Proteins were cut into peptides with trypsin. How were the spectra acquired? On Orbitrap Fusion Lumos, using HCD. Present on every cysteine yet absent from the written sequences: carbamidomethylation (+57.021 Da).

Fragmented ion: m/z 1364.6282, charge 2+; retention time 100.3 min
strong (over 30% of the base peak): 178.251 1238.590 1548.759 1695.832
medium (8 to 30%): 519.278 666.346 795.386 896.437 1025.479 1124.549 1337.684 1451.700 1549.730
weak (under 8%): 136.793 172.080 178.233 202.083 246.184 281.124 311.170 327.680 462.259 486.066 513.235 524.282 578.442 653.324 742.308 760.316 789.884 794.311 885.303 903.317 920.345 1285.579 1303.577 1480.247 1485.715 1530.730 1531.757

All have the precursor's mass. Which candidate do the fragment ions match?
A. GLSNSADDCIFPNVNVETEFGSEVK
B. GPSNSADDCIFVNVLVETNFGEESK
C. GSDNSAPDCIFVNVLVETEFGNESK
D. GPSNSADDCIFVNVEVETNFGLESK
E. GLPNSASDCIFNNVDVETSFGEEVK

Answer: A

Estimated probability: 99%
Annotation: y14 (1548.759); y15 (1695.832); y11 (1238.590); y9 (1025.479); y6 (666.346); y8 (896.437); y5 (519.278); y10 (1124.549); y7 (795.386); y13 (1451.700); internal PNVNV (524.282); b8-H2O (742.308); y14-H2O (1530.730); internal PNVNVE (653.324); internal PNV (311.170); b6-NH3 (513.235); y4 (462.259); b9-NH3 (903.317); b8 (760.316); b9 (920.345); y2 (246.184); internal SN (202.083)